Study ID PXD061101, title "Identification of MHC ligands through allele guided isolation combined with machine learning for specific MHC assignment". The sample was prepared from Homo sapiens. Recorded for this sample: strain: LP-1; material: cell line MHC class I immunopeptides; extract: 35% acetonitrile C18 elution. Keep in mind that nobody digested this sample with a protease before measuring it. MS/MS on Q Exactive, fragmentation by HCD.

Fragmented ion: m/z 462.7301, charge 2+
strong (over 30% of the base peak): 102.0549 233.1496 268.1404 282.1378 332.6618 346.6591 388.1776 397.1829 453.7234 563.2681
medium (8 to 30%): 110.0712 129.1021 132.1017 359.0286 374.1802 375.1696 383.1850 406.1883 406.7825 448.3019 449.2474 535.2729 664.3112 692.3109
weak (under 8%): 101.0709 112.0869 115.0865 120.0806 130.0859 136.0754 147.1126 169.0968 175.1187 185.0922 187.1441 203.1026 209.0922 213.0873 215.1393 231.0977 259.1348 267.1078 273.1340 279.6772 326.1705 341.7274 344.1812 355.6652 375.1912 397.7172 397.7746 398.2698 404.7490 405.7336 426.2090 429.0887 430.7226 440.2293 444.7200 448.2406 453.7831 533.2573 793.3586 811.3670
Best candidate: (pyro)-QRASHETL
P(correct): 99%
Competing matches: none
PTMs: cyclisation to pyroglutamate on the N-terminus | Monoisotopic mass: 923.4461 Da | Mass error: -0.5 ppm | Matched intensity: 71% | Bond coverage: 5 of 7 | Organism: Homo sapiens | Measured neutral mass: 923.446 Da
Annotation:
m/z 101.0709: Q immonium
m/z 102.0549: E immonium
m/z 110.0712: H immonium
m/z 112.0869: R-NH3 immonium
m/z 132.1017: y1
m/z 203.1026: ET-CO internal
m/z 213.0873: ET-H2O internal
m/z 215.1393: y2-H2O
m/z 231.0977: ET internal
m/z 233.1496: y2
m/z 267.1078: HE internal
m/z 268.1404: b2
m/z 273.1340: b5-H2O++
m/z 282.1378: b5++
m/z 344.1812: y3-H2O
m/z 346.6591: b6++
m/z 388.1776: b7-H2O++
m/z 397.1829: b7++
m/z 426.2090: b4
m/z 453.7234: precursor-H2O++
m/z 535.2729: a5
m/z 563.2681: b5
m/z 664.3112: a6
m/z 692.3109: b6
m/z 793.3586: b7